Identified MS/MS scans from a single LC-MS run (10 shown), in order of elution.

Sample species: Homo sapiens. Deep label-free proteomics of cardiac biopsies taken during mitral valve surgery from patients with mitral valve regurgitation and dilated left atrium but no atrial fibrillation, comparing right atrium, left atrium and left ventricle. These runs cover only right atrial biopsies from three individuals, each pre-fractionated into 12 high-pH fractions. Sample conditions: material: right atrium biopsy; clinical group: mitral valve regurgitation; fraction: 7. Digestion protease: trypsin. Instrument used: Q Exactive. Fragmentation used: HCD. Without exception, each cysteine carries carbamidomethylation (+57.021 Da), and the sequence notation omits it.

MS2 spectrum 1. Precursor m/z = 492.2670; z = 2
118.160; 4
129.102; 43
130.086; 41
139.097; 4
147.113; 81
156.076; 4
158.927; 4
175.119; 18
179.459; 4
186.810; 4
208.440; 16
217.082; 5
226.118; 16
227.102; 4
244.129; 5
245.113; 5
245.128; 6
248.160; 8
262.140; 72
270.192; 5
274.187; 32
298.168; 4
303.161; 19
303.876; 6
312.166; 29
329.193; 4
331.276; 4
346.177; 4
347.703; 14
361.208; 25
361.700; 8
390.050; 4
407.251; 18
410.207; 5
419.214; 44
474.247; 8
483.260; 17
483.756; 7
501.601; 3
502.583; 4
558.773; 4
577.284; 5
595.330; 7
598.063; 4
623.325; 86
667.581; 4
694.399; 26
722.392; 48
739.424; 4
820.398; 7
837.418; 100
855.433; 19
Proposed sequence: RLHSEVDK 0.98
Mods: none
Precursor error: -0.1 ppm
Protein's organism: Homo sapiens
Order not fixed by the main ion series: R1-L2, S4-E5
Marked peaks:
118.160; 4 "?"
129.102; 43 "y1-H2O"
130.086; 41 "y1-NH3"
139.097; 4 "?"
147.113; 81 "y1"
156.076; 4 "?"
158.927; 4 "?"
175.119; 18 "?"
179.459; 4 "?"
186.810; 4 "?"
208.440; 16 "?"
217.082; 5 "SE internal"
226.118; 16 "?"
227.102; 4 "?"
244.129; 5 "y2-H2O"
245.113; 5 "y2-NH3"
245.128; 6 "?"
248.160; 8 "?"
262.140; 72 "y2"
270.192; 5 "b2"
274.187; 32 "?"
298.168; 4 "?"
303.161; 19 "b5-H2O 2+"
303.876; 6 "?"
312.166; 29 "b5 2+"
329.193; 4 "?"
331.276; 4 "?"
346.177; 4 "?"
347.703; 14 "?"
361.208; 25 "y3"
361.700; 8 "b6 2+"
390.050; 4 "?"
407.251; 18 "b3"
410.207; 5 "b7-H2O 2+"
419.214; 44 "b7 2+"
474.247; 8 "?"
483.260; 17 "p-H2O 2+"
483.756; 7 "p-NH3 2+"
501.601; 3 "?"
502.583; 4 "?"
558.773; 4 "?"
577.284; 5 "y5"
595.330; 7 "a5"
598.063; 4 "?"
623.325; 86 "b5"
667.581; 4 "?"
694.399; 26 "a6"
722.392; 48 "b6"
739.424; 4 "?"
820.398; 7 "b7-NH3"
837.418; 100 "b7"
855.433; 19 "?"

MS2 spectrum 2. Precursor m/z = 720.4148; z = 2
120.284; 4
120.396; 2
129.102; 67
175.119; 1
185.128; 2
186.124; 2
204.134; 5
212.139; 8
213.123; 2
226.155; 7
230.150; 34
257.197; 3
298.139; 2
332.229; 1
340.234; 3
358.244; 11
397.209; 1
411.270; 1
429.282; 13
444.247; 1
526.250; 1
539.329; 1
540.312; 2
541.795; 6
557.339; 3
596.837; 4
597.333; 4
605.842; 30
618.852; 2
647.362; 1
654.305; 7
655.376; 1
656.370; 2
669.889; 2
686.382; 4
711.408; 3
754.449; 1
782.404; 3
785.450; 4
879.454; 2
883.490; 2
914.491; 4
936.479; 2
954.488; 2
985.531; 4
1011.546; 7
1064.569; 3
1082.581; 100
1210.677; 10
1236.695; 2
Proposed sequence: TKKPAEVEQPKGK 0.99
Mods: none
Precursor error: +0.5 ppm
Protein's organism: Homo sapiens
Order not fixed by the main ion series: none
Marked peaks:
120.284; 4 "?"
120.396; 2 "?"
129.102; 67 "y1-H2O"
175.119; 1 "?"
185.128; 2 "?"
186.124; 2 "y2-H2O"
204.134; 5 "y2"
212.139; 8 "b2-H2O"
213.123; 2 "b2-NH3"
226.155; 7 "KP internal"
230.150; 34 "b2"
257.197; 3 "KK internal"
298.139; 2 "PAE internal"
332.229; 1 "y3"
340.234; 3 "b3-H2O"
358.244; 11 "b3"
397.209; 1 "PAEV internal"
411.270; 1 "y4-H2O"
429.282; 13 "y4"
444.247; 1 "?"
526.250; 1 "PAEVE internal"
539.329; 1 "?"
540.312; 2 "y5-NH3"
541.795; 6 "y10 2+"
557.339; 3 "y5"
596.837; 4 "y11-H2O 2+"
597.333; 4 "y11-NH3 2+"
605.842; 30 "y11 2+"
618.852; 2 "b11 2+"
647.362; 1 "b12 2+"
654.305; 7 "PAEVEQ internal"
655.376; 1 "b6"
656.370; 2 "?"
669.889; 2 "y12 2+"
686.382; 4 "y6"
711.408; 3 "p-H2O 2+"
754.449; 1 "b7"
782.404; 3 "?"
785.450; 4 "y7"
879.454; 2 "?"
883.490; 2 "b8"
914.491; 4 "y8"
936.479; 2 "?"
954.488; 2 "?"
985.531; 4 "y9"
1011.546; 7 "b9"
1064.569; 3 "y10-H2O"
1082.581; 100 "y10"
1210.677; 10 "y11"
1236.695; 2 "b11"

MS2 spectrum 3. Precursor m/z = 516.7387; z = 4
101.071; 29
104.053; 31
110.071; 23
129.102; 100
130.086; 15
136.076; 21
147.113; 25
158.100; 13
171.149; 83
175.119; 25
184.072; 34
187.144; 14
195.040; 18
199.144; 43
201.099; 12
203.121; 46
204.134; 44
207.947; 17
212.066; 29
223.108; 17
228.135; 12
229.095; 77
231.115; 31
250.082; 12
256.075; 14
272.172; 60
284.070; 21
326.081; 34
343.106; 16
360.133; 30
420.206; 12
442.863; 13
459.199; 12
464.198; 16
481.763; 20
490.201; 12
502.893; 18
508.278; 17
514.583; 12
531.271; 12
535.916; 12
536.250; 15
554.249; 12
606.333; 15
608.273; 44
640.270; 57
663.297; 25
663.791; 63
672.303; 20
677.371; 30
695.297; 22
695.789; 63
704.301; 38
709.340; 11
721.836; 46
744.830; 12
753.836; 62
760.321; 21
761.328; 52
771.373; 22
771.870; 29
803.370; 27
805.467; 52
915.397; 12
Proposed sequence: NNMVVVQGDKHQM(+15.99)M(+15.99)SEGK 0.99
Mods: oxidation on M13 and oxidation on M14
Precursor error: +1.1 ppm
Protein's organism: Homo sapiens
Order not fixed by the main ion series: G8-D9, H11-M14, S15-E16
Marked peaks:
101.071; 29 "Imm-Q"
104.053; 31 "Imm-M"
110.071; 23 "Imm-H"
129.102; 100 "y1-H2O"
130.086; 15 "y1-NH3"
136.076; 21 "?"
147.113; 25 "y1"
158.100; 13 "?"
171.149; 83 "?"
175.119; 25 "?"
184.072; 34 "?"
187.144; 14 "?"
195.040; 18 "?"
199.144; 43 "?"
201.099; 12 "a2"
203.121; 46 "?"
204.134; 44 "y2"
207.947; 17 "?"
212.066; 29 "b2-NH3"
223.108; 17 "?"
228.135; 12 "?"
229.095; 77 "b2"
231.115; 31 "?"
250.082; 12 "?"
256.075; 14 "?"
272.172; 60 "?"
284.070; 21 "?"
326.081; 34 "?"
343.106; 16 "b3-NH3"
360.133; 30 "b3"
420.206; 12 "y4"
442.863; 13 "?"
459.199; 12 "b4"
464.198; 16 "?"
481.763; 20 "?"
490.201; 12 "y8 2+"
502.893; 18 "y13 3+"
508.278; 17 "?"
514.583; 12 "?"
531.271; 12 "?"
535.916; 12 "y14 3+"
536.250; 15 "y14 3+ isotope"
554.249; 12 "y9 2+"
606.333; 15 "?"
608.273; 44 "y11-CH4SO 2+"
640.270; 57 "y11 2+"
663.297; 25 "?"
663.791; 63 "?"
672.303; 20 "y12-CH4SO 2+"
677.371; 30 "?"
695.297; 22 "y12-H2O 2+"
695.789; 63 "y12-NH3 2+"
704.301; 38 "y12 2+"
709.340; 11 "?"
721.836; 46 "y13-CH4SO 2+"
744.830; 12 "y13-H2O 2+"
753.836; 62 "y13 2+"
760.321; 21 "?"
761.328; 52 "?"
771.373; 22 "y14-CH4SO 2+"
771.870; 29 "y14-CH4SO 2+ isotope"
803.370; 27 "y14 2+"
805.467; 52 "?"
915.397; 12 "y8-CH4SO"

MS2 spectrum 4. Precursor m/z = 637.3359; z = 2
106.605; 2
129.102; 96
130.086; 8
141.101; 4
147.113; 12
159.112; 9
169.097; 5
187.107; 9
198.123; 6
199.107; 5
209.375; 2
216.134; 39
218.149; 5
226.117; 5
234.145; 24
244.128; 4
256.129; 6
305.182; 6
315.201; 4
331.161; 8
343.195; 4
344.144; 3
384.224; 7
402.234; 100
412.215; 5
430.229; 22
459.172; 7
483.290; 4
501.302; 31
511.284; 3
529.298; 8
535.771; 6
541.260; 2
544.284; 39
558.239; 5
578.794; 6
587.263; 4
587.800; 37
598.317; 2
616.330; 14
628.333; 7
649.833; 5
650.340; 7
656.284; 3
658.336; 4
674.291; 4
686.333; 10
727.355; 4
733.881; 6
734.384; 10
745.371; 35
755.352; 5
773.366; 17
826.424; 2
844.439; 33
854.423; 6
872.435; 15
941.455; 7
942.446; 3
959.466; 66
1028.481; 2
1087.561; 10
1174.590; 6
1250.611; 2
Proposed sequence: VSKDVEDVPASK 0.99
Mods: none
Precursor error: +0.9 ppm
Protein's organism: Homo sapiens
Order not fixed by the main ion series: none
Marked peaks:
106.605; 2 "?"
129.102; 96 "y1-H2O"
130.086; 8 "y1-NH3"
141.101; 4 "?"
147.113; 12 "y1"
159.112; 9 "a2"
169.097; 5 "b2-H2O"
187.107; 9 "b2"
198.123; 6 "?"
199.107; 5 "?"
209.375; 2 "?"
216.134; 39 "y2-H2O"
218.149; 5 "?"
226.117; 5 "?"
234.145; 24 "y2"
244.128; 4 "KD internal"
256.129; 6 "PAS internal"
305.182; 6 "y3"
315.201; 4 "b3"
331.161; 8 "SKD internal"
343.195; 4 "KDV internal"
344.144; 3 "DVE internal"
384.224; 7 "y4-H2O"
402.234; 100 "y4"
412.215; 5 "b4-H2O"
430.229; 22 "b4"
459.172; 7 "DVED internal"
483.290; 4 "y5-H2O"
501.302; 31 "y5"
511.284; 3 "b5-H2O"
529.298; 8 "b5"
535.771; 6 "y10-NH3 2+"
541.260; 2 "?"
544.284; 39 "y10 2+"
558.239; 5 "?"
578.794; 6 "y11-H2O 2+"
587.263; 4 "?"
587.800; 37 "y11 2+"
598.317; 2 "y6-H2O"
616.330; 14 "y6"
628.333; 7 "p-H2O 2+"
649.833; 5 "?"
650.340; 7 "?"
656.284; 3 "?"
658.336; 4 "b6"
674.291; 4 "?"
686.333; 10 "?"
727.355; 4 "y7-H2O"
733.881; 6 "?"
734.384; 10 "?"
745.371; 35 "y7"
755.352; 5 "b7-H2O"
773.366; 17 "b7"
826.424; 2 "y8-H2O"
844.439; 33 "y8"
854.423; 6 "b8-H2O"
872.435; 15 "b8"
941.455; 7 "y9-H2O"
942.446; 3 "y9-NH3"
959.466; 66 "y9"
1028.481; 2 "?"
1087.561; 10 "y10"
1174.590; 6 "y11"
1250.611; 2 "?"

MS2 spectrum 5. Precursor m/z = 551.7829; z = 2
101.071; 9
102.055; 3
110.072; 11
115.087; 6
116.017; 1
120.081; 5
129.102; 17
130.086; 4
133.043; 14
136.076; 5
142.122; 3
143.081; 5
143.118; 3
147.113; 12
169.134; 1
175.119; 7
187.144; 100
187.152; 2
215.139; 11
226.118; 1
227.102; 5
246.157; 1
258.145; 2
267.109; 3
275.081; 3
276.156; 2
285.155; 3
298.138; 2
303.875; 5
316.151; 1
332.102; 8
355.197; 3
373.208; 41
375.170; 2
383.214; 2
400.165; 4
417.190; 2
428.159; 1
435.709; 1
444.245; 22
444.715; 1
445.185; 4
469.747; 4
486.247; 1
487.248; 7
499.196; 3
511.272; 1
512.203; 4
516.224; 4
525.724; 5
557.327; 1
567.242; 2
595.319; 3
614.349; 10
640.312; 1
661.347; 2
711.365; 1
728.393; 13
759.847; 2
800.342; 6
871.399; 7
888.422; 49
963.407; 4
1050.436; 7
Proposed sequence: TICNGIAPEK 0.99
Mods: only the fixed ones
Precursor error: +2.2 ppm
Protein's organism: Homo sapiens
Order not fixed by the main ion series: T1-I2
Marked peaks:
101.071; 9 "?"
102.055; 3 "Imm-E"
110.072; 11 "?"
115.087; 6 "?"
116.017; 1 "?"
120.081; 5 "?"
129.102; 17 "y1-H2O"
130.086; 4 "y1-NH3"
133.043; 14 "Imm-C(cam)"
136.076; 5 "?"
142.122; 3 "?"
143.081; 5 "?"
143.118; 3 "?"
147.113; 12 "y1"
169.134; 1 "?"
175.119; 7 "?"
187.144; 100 "a2"
187.152; 2 "?"
215.139; 11 "b2"
226.118; 1 "?"
227.102; 5 "PE internal"
246.157; 1 "?"
258.145; 2 "y2-H2O"
267.109; 3 "?"
275.081; 3 "CN internal"
276.156; 2 "y2"
285.155; 3 "NGI internal"
298.138; 2 "APE internal"
303.875; 5 "?"
316.151; 1 "?"
332.102; 8 "CNG internal"
355.197; 3 "y3-H2O"
373.208; 41 "y3"
375.170; 2 "b3"
383.214; 2 "?"
400.165; 4 "?"
417.190; 2 "?"
428.159; 1 "?"
435.709; 1 "y8-H2O 2+"
444.245; 22 "y4"
444.715; 1 "y8 2+"
445.185; 4 "ICNG internal"
469.747; 4 "?"
486.247; 1 "?"
487.248; 7 "?"
499.196; 3 "?"
511.272; 1 "?"
512.203; 4 "?"
516.224; 4 "?"
525.724; 5 "?"
557.327; 1 "y5"
567.242; 2 "?"
595.319; 3 "?"
614.349; 10 "y6"
640.312; 1 "?"
661.347; 2 "?"
711.365; 1 "y7-NH3"
728.393; 13 "y7"
759.847; 2 "?"
800.342; 6 "?"
871.399; 7 "y8-NH3"
888.422; 49 "y8"
963.407; 4 "?"
1050.436; 7 "?"
Looks chimeric with: AASDLM(+15.99)SYCEQHAR, charge 3, m/z 552.24; its peaks: b2 143.08, y1 175.12, y2 246.16, y3 383.21, y4 511.27, y5 640.31, y6 800.34, y7 963.41, y8 1050.44

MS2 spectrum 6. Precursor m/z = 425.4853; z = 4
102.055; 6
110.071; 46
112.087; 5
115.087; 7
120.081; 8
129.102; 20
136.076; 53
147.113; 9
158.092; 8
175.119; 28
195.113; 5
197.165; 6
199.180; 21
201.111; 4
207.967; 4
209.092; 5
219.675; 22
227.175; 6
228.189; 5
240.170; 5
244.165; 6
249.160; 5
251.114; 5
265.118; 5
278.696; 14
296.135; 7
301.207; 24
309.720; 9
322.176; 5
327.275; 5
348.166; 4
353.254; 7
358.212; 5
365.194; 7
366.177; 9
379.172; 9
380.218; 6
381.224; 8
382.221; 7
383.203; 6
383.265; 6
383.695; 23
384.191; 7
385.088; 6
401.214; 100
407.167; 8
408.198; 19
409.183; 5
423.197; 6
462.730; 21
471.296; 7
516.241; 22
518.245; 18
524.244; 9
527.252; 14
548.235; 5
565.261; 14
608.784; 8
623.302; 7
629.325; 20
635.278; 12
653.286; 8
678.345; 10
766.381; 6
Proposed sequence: KKILYEGTHLDPER 0.99
Mods: none
Precursor error: +1.2 ppm
Protein's organism: Homo sapiens
Order not fixed by the main ion series: G7-T8, P12-E13
Marked peaks:
102.055; 6 "Imm-E"
110.071; 46 "Imm-H"
112.087; 5 "Imm-R-NH3"
115.087; 7 "?"
120.081; 8 "?"
129.102; 20 "b2 2+"
136.076; 53 "Imm-Y"
147.113; 9 "?"
158.092; 8 "y1-NH3"
175.119; 28 "y1"
195.113; 5 "?"
197.165; 6 "?"
199.180; 21 "IL-CO internal"
201.111; 4 "y3 2+"
207.967; 4 "?"
209.092; 5 "?"
219.675; 22 "?"
227.175; 6 "IL internal"
228.189; 5 "?"
240.170; 5 "b2-NH3"
244.165; 6 "?"
249.160; 5 "?"
251.114; 5 "?"
265.118; 5 "?"
278.696; 14 "?"
296.135; 7 "GTH internal"
301.207; 24 "?"
309.720; 9 "?"
322.176; 5 "?"
327.275; 5 "?"
348.166; 4 "?"
353.254; 7 "b3-NH3"
358.212; 5 "?"
365.194; 7 "?"
366.177; 9 "HLD internal"
379.172; 9 "?"
380.218; 6 "?"
381.224; 8 "?"
382.221; 7 "?"
383.203; 6 "y3-H2O"
383.265; 6 "?"
383.695; 23 "y6 2+"
384.191; 7 "y3-NH3"
385.088; 6 "?"
401.214; 100 "y3"
407.167; 8 "?"
408.198; 19 "?"
409.183; 5 "?"
423.197; 6 "?"
462.730; 21 "y8 2+"
471.296; 7 "?"
516.241; 22 "y4"
518.245; 18 "y9-H2O 2+"
524.244; 9 "?"
527.252; 14 "y9 2+"
548.235; 5 "?"
565.261; 14 "?"
608.784; 8 "y10 2+"
623.302; 7 "?"
629.325; 20 "y5"
635.278; 12 "?"
653.286; 8 "?"
678.345; 10 "?"
766.381; 6 "y6"

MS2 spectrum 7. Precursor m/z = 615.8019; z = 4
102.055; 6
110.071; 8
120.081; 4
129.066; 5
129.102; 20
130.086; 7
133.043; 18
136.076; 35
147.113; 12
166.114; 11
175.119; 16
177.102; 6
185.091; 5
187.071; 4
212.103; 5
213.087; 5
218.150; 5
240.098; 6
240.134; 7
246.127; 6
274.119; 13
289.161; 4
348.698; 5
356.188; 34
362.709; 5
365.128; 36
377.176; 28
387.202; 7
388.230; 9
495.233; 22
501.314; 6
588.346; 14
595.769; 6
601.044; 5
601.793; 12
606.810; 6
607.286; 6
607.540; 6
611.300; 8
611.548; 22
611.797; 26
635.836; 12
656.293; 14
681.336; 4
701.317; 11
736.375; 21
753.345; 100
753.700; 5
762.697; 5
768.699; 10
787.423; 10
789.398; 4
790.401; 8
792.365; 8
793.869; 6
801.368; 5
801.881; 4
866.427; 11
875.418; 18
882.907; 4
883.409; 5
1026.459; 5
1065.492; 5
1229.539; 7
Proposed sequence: WRRPDYDGGSPNLSYHVERR 0.90
Mods: none
Precursor error: -2.4 ppm
Protein's organism: Homo sapiens
Order not fixed by the main ion series: W1-D5, Y6-D7, G8-S10, P11-N12, L13-S14, H16-E18
Marked peaks:
102.055; 6 "Imm-E"
110.071; 8 "Imm-H"
120.081; 4 "?"
129.066; 5 "?"
129.102; 20 "?"
130.086; 7 "?"
133.043; 18 "?"
136.076; 35 "Imm-Y"
147.113; 12 "?"
166.114; 11 "y2 2+"
175.119; 16 "y1"
177.102; 6 "?"
185.091; 5 "?"
187.071; 4 "?"
212.103; 5 "?"
213.087; 5 "?"
218.150; 5 "?"
240.098; 6 "?"
240.134; 7 "?"
246.127; 6 "?"
274.119; 13 "?"
289.161; 4 "?"
348.698; 5 "y5 2+"
356.188; 34 "b5 2+"
362.709; 5 "?"
365.128; 36 "?"
377.176; 28 "?"
387.202; 7 "?"
388.230; 9 "?"
495.233; 22 "b7 2+"
501.314; 6 "?"
588.346; 14 "?"
595.769; 6 "b10 2+"
601.044; 5 "?"
601.793; 12 "?"
606.810; 6 "?"
607.286; 6 "?"
607.540; 6 "?"
611.300; 8 "p-H2O 4+"
611.548; 22 "p-NH3 4+"
611.797; 26 "p-NH3 4+ isotope"
635.836; 12 "y10 2+"
656.293; 14 "?"
681.336; 4 "?"
701.317; 11 "b12 2+"
736.375; 21 "y13 2+"
753.345; 100 "?"
753.700; 5 "?"
762.697; 5 "b19 3+"
768.699; 10 "?"
787.423; 10 "?"
789.398; 4 "?"
790.401; 8 "?"
792.365; 8 "b14-H2O 2+"
793.869; 6 "?"
801.368; 5 "b14 2+"
801.881; 4 "?"
866.427; 11 "?"
875.418; 18 "y15 2+"
882.907; 4 "b15 2+"
883.409; 5 "b15 2+ isotope"
1026.459; 5 "?"
1065.492; 5 "b18 2+"
1229.539; 7 "?"
Looks chimeric with: GFCLPPHCSR, charge 2, m/z 615.78; its peaks: b3 365.13, y5 656.29, y6 753.35, y7 866.43, y8 1026.46

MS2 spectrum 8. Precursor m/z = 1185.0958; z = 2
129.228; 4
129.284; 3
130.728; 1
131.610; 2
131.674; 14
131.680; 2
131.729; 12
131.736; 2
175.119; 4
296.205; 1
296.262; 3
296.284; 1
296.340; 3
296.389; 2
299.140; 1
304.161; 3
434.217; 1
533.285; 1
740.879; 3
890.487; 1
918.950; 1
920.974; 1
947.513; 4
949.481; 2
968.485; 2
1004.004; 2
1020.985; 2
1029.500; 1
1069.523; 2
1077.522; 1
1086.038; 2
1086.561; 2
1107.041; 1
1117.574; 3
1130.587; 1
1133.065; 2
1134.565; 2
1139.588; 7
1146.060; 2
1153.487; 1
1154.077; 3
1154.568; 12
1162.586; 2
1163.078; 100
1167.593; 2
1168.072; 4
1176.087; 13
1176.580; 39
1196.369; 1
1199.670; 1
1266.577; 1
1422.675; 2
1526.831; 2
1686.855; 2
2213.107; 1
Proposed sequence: TPLCGHCNNVIRGPFLVAMGR 0.99
Mods: only the fixed ones
Precursor error: +2.3 ppm
Protein's organism: Homo sapiens
Order not fixed by the main ion series: H6-V10, P14-L16
Marked peaks:
129.228; 4 "?"
129.284; 3 "?"
130.728; 1 "?"
131.610; 2 "?"
131.674; 14 "?"
131.680; 2 "?"
131.729; 12 "?"
131.736; 2 "?"
175.119; 4 "y1"
296.205; 1 "?"
296.262; 3 "?"
296.284; 1 "?"
296.340; 3 "?"
296.389; 2 "?"
299.140; 1 "?"
304.161; 3 "?"
434.217; 1 "y4"
533.285; 1 "y5"
740.879; 3 "?"
890.487; 1 "y8"
918.950; 1 "b16 2+"
920.974; 1 "y16 2+"
947.513; 4 "y9"
949.481; 2 "y17 2+"
968.485; 2 "b17 2+"
1004.004; 2 "b18 2+"
1020.985; 2 "y18-NH3 2+"
1029.500; 1 "y18 2+"
1069.523; 2 "b19 2+"
1077.522; 1 "y19-NH3 2+"
1086.038; 2 "y19 2+"
1086.561; 2 "?"
1107.041; 1 "?"
1117.574; 3 "?"
1130.587; 1 "?"
1133.065; 2 "?"
1134.565; 2 "y20 2+"
1139.588; 7 "?"
1146.060; 2 "?"
1153.487; 1 "b10"
1154.077; 3 "?"
1154.568; 12 "?"
1162.586; 2 "?"
1163.078; 100 "?"
1167.593; 2 "?"
1168.072; 4 "?"
1176.087; 13 "p-H2O 2+"
1176.580; 39 "p-NH3 2+"
1196.369; 1 "?"
1199.670; 1 "y11-NH3"
1266.577; 1 "b11"
1422.675; 2 "b12"
1526.831; 2 "y14-NH3"
1686.855; 2 "y15-NH3"
2213.107; 1 "?"

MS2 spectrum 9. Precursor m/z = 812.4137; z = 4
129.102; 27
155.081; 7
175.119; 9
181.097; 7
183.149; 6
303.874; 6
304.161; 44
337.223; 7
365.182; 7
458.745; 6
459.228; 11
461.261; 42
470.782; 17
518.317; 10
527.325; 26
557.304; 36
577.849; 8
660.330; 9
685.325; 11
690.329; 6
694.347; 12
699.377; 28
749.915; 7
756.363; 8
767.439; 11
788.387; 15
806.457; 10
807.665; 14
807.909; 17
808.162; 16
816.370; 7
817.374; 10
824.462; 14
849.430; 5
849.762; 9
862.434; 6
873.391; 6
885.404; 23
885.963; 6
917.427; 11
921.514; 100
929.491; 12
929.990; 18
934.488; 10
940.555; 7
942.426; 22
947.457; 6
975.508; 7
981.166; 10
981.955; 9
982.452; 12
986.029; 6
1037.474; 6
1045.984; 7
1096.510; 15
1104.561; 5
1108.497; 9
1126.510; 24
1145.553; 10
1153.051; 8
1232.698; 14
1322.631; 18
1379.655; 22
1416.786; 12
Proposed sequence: RGSGTPEAEGPSPVGPPPCPSPTIPGPLPTPSR 0.99
Mods: only the fixed ones
Precursor error: +3.6 ppm
Protein's organism: Homo sapiens
Order not fixed by the main ion series: R1-T5, P6-E7, P11-S12, P13-V14, P17-C19, P20-S21, P22-I24, P27-L28, P29-S32
Marked peaks:
129.102; 27 "?"
155.081; 7 "GP internal"
175.119; 9 "y1"
181.097; 7 "?"
183.149; 6 "?"
303.874; 6 "?"
304.161; 44 "?"
337.223; 7 "?"
365.182; 7 "?"
458.745; 6 "?"
459.228; 11 "b5"
461.261; 42 "y9 2+"
470.782; 17 "?"
518.317; 10 "?"
527.325; 26 "?"
557.304; 36 "y5"
577.849; 8 "?"
660.330; 9 "?"
685.325; 11 "b7"
690.329; 6 "b15 2+"
694.347; 12 "?"
699.377; 28 "?"
749.915; 7 "?"
756.363; 8 "b8"
767.439; 11 "y7"
788.387; 15 "?"
806.457; 10 "y8-H2O"
807.665; 14 "?"
807.909; 17 "p-H2O 4+"
808.162; 16 "p-H2O 4+ isotope"
816.370; 7 "?"
817.374; 10 "?"
824.462; 14 "y8"
849.430; 5 "?"
849.762; 9 "?"
862.434; 6 "?"
873.391; 6 "?"
885.404; 23 "b9"
885.963; 6 "y17 2+"
917.427; 11 "?"
921.514; 100 "y9"
929.491; 12 "?"
929.990; 18 "?"
934.488; 10 "y18 2+"
940.555; 7 "?"
942.426; 22 "b10"
947.457; 6 "?"
975.508; 7 "?"
981.166; 10 "?"
981.955; 9 "?"
982.452; 12 "?"
986.029; 6 "?"
1037.474; 6 "?"
1045.984; 7 "?"
1096.510; 15 "?"
1104.561; 5 "?"
1108.497; 9 "b12-H2O"
1126.510; 24 "b12"
1145.553; 10 "?"
1153.051; 8 "?"
1232.698; 14 "y12"
1322.631; 18 "b14"
1379.655; 22 "b15"
1416.786; 12 "y14"

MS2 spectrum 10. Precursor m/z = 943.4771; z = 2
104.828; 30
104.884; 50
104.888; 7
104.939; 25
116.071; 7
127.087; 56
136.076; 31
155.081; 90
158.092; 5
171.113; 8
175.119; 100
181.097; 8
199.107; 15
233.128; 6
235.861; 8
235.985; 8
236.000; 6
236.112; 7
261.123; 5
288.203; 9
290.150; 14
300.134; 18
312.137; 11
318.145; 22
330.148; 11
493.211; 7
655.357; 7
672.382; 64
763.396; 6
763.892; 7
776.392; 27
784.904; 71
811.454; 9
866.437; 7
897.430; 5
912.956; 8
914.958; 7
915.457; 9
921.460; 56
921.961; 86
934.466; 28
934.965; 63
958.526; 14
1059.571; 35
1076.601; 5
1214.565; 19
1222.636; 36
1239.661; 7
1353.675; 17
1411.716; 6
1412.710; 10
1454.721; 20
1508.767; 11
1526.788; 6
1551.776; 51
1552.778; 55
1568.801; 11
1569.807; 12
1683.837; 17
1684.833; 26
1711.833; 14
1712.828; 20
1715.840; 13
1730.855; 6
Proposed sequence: GPYPTMYTFRPWTIR 0.99
Mods: none
Precursor error: +2.7 ppm
Protein's organism: Homo sapiens
Order not fixed by the main ion series: P4-M6, T8-R10, P11-T13
Marked peaks:
104.828; 30 "?"
104.884; 50 "?"
104.888; 7 "?"
104.939; 25 "?"
116.071; 7 "?"
127.087; 56 "a2"
136.076; 31 "Imm-Y"
155.081; 90 "b2"
158.092; 5 "y1-NH3"
171.113; 8 "PT-CO internal"
175.119; 100 "y1"
181.097; 8 "PT-H2O internal"
199.107; 15 "PT internal"
233.128; 6 "PY-CO internal"
235.861; 8 "?"
235.985; 8 "?"
236.000; 6 "?"
236.112; 7 "?"
261.123; 5 "PY internal"
288.203; 9 "y2"
290.150; 14 "a3"
300.134; 18 "b3-H2O"
312.137; 11 "PTM-H2O internal"
318.145; 22 "b3"
330.148; 11 "PTM internal"
493.211; 7 "YPTM internal"
655.357; 7 "y5-NH3"
672.382; 64 "y5"
763.396; 6 "?"
763.892; 7 "?"
776.392; 27 "y12-NH3 2+"
784.904; 71 "y12 2+"
811.454; 9 "y6-NH3"
866.437; 7 "y13 2+"
897.430; 5 "?"
912.956; 8 "?"
914.958; 7 "y14 2+"
915.457; 9 "y14 2+ isotope"
921.460; 56 "?"
921.961; 86 "?"
934.466; 28 "p-H2O 2+"
934.965; 63 "p-NH3 2+"
958.526; 14 "y7-NH3"
1059.571; 35 "y8-NH3"
1076.601; 5 "y8"
1214.565; 19 "b10"
1222.636; 36 "y9-NH3"
1239.661; 7 "y9"
1353.675; 17 "y10-NH3"
1411.716; 6 "?"
1412.710; 10 "?"
1454.721; 20 "y11-NH3"
1508.767; 11 "?"
1526.788; 6 "?"
1551.776; 51 "y12-NH3"
1552.778; 55 "y12-NH3 isotope"
1568.801; 11 "y12"
1569.807; 12 "y12 isotope"
1683.837; 17 "a14"
1684.833; 26 "a14 isotope"
1711.833; 14 "b14"
1712.828; 20 "b14 isotope"
1715.840; 13 "?"
1730.855; 6 "?"